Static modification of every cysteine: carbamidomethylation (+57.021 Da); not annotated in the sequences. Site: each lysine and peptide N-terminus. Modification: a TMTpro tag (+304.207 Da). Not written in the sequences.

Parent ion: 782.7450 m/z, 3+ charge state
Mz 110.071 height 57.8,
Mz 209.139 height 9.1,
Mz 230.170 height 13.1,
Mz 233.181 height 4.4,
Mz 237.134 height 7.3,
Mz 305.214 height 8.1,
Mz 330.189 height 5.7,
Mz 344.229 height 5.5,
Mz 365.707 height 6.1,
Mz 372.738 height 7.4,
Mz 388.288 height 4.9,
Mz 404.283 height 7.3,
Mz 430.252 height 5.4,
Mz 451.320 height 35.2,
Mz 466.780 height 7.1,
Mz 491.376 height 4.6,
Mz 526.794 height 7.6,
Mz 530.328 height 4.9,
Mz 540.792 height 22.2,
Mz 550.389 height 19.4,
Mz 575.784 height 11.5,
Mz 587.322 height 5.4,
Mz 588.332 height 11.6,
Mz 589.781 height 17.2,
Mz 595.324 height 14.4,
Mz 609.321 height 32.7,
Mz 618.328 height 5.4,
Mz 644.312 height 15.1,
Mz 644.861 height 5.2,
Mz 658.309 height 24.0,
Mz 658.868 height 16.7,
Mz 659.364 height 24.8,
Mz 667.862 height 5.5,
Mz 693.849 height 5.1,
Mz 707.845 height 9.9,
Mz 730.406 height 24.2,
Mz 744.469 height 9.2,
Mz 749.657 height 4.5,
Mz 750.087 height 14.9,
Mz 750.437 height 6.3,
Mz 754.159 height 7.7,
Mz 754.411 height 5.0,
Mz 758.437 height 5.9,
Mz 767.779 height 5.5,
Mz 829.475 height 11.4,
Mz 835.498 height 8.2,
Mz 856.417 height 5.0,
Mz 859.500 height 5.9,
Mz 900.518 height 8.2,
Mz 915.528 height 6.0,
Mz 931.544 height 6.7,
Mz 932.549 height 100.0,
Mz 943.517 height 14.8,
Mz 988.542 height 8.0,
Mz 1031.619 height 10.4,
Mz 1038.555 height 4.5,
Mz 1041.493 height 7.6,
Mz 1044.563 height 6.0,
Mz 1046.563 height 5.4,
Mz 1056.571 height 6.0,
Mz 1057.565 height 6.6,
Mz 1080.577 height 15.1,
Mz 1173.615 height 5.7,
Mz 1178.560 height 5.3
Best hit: VGS(ph)LDNAHHVPGGGNVK
Reliability: almost certain
Mods: phosphorylation on S3
Share of listed intensity explained: 60%
Bonds covered: 9 of 16
From protein: Microtubule-associated protein 2 (Map2, P20357)
Residues: 1741-1757
Taxon: Mus musculus
Neutral mass: 2345.213 Da
Residues whose order the peaks leave open: G2-D5, N6-A7, G12-N15
Peak identities: immonium H at 110.071, int(HV-CO) at 209.139, int(HV) at 237.134, cleaved tag at 305.214, b1 at 404.283, y1 at 451.320, y7 2+ at 466.780, b3-H3PO4 at 530.328, b8-H3PO4 2+ at 540.792, y2 at 550.389, b8 2+ at 589.781, b9-H3PO4 2+ at 609.321, y10-NH3 2+ at 644.861, b9 2+ at 658.309, b10 2+ at 707.845, p-H3PO4 3+ at 750.087, b5-H3PO4 at 758.437, y6 at 835.498, b5 at 856.417, y7-NH3 at 915.528, y7 at 932.549, b7-H3PO4 at 943.517, y8 at 1031.619, b7 at 1041.493, b8-H3PO4 at 1080.577, p 2+ at 1173.615, b8 at 1178.560

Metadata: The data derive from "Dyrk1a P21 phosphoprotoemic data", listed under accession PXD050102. Sampled organism(s): Mus musculus. The study characterises knock-in mice carrying a human autism-linked Dyrk1a frameshift mutation (I48K) and tests whether early chronic lithium treatment rescues their phenotypes. Whole-brain phospho-proteomes were compared between wild-type and mutant mice, vehicle- or lithium-treated, at postnatal day 21. Only two fraction runs are deposited, so each run likely holds several conditions. The sample: material: whole brain; time: postnatal day 21; extract: phosphopeptide immunoaffinity enrichment. Digestion of the proteins employed trypsin. Mass spectrometer: Orbitrap Fusion. Fragmentation method: HCD.